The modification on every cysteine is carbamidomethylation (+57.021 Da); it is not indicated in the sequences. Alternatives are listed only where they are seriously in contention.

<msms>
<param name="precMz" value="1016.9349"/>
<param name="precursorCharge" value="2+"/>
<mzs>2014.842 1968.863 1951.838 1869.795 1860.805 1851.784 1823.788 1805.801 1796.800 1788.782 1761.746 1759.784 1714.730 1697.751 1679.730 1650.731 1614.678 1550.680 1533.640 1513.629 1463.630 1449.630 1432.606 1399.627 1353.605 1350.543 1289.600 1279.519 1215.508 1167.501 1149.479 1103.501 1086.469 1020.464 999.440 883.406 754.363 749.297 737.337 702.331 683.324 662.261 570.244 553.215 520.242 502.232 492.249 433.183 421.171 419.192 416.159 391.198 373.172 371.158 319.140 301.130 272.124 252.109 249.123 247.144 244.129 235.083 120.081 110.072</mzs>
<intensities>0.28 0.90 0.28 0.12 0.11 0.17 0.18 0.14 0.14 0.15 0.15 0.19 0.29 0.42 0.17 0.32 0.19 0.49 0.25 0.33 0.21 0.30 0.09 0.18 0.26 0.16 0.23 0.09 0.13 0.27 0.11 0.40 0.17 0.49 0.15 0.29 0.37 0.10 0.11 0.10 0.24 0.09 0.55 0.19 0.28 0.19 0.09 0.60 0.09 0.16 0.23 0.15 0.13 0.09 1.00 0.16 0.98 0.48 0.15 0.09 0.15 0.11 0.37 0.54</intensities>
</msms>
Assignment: GDVFTCSVM[Oxidation]HEALHNHY, very high
Monoisotopic mass: 2031.8567 Da; Mass error: -0.7 ppm; Explained intensity: 80%; Backbone bonds with an ion: 14 of 16; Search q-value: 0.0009; Measured neutral mass: 2031.855 Da; Specificity: one end was not made by the enzyme; Stretches of unproven order: G1-D2, S7-V8
Marked peaks:
319.140  y2+
433.183  y3+
570.244  y4+
683.324  y5+
754.363  y6+
883.406  y7+
1020.464  y8+
1167.501  y9+
1353.605  y11+
1513.629  y12+
1614.678  y13+
1761.746  y14+
1860.805  y15+
272.124  b3+
419.192  b4+
520.242  b5+
1279.519  b11+
1350.543  b12+
1463.630  b13+
1714.730  b15+
1851.784  b16+
301.130  y2-H2O+
416.159  y3-NH3+
553.215  y4-NH3+
737.337  y6-NH3+
1103.501  y9-CH4SO+
1149.479  y9-H2O+
1289.600  y11-CH4SO+
1449.630  y12-CH4SO+
1550.680  y13-CH4SO+
1697.751  y14-CH4SO+
502.232  b5-H2O+
662.261  b6-H2O+
749.297  b7-H2O+
1086.469  b10-CH4SO+
1215.508  b11-CH4SO+
1399.627  b13-CH4SO+
1650.731  b15-CH4SO+
244.129  a3+
391.198  a4+
492.249  a5+
1823.788  a16+
247.144  internal-VF
249.123  internal-FT
252.109  internal-HN
110.072  H immonium
120.081  F immonium

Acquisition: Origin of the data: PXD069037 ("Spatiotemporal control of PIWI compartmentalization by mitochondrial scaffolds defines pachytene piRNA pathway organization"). The sample derives from Mus musculus. The sample: material: testis; genotype: wild type; time: adult; extract: immunoprecipitate. The proteins underwent trypsin digestion. Spectrometer: Q Exactive. Processing: isotope clusters collapsed and converted to charge 1; other peaks left as measured.